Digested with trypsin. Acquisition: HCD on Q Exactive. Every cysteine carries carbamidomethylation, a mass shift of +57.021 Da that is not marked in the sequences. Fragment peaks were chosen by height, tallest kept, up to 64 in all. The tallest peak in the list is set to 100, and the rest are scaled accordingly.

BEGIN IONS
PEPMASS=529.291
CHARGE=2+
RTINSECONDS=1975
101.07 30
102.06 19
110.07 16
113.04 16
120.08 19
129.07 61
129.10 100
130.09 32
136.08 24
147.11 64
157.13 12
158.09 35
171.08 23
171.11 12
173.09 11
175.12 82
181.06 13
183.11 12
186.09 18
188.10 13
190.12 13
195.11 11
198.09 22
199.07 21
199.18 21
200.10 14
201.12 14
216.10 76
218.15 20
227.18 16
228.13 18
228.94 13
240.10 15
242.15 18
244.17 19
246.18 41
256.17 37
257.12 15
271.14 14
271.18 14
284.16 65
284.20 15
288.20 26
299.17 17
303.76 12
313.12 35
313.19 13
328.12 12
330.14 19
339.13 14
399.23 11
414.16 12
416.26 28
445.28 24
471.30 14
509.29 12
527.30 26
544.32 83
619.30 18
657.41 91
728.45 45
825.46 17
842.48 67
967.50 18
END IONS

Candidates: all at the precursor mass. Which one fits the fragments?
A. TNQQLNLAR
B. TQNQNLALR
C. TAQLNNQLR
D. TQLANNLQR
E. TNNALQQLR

E; TNNALQQLR.

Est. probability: 0.99
Labelled peaks: 101.07: imm(Q), 158.09: y_1-NH3, 175.12: y_1, 186.09: int(NA), 188.10: a_2, 198.09: b_2-H2O, 199.07: b_2-NH3, 216.10: b_2, 242.15: int(LQ), 257.12: int(QQ), 271.18: y_2-NH3, 288.20: y_2, 299.17: int(NAL), 313.12: b_3-NH3, 313.19: int(ALQ), 330.14: b_3, 399.23: y_3-NH3, 416.26: y_3, 527.30: y_4-NH3, 544.32: y_4, 657.41: y_5, 728.45: y_6, 825.46: y_7-NH3, 842.48: y_7